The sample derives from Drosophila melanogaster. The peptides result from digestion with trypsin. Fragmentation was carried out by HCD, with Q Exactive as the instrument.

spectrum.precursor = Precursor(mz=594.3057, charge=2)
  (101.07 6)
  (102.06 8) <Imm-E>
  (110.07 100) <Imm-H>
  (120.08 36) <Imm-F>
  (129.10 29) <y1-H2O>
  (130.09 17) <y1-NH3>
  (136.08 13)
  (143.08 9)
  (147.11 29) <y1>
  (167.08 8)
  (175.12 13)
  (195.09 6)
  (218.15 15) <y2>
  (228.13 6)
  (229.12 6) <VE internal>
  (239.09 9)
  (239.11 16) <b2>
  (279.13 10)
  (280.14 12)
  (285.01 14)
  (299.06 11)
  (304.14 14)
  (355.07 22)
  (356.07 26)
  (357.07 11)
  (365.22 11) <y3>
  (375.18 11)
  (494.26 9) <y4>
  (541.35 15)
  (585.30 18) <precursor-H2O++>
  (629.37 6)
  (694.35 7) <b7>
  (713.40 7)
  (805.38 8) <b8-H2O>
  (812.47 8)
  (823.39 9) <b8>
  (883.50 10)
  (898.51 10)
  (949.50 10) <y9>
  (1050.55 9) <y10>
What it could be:
  HTGEGIVEFAK	0.99
Formula: C53H82N14O17
Monoisotopic mass: 1186.5982 Da
Precursor error: -1.2 ppm
Backbone bonds with an ion: 6 of 10
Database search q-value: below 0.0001
From protein: Protein no-on-transient A (nonA-l, Q7JPC7)
Organism: Drosophila melanogaster
Observed mass: 1186.597 Da
Residues the ladder does not order: G3-V7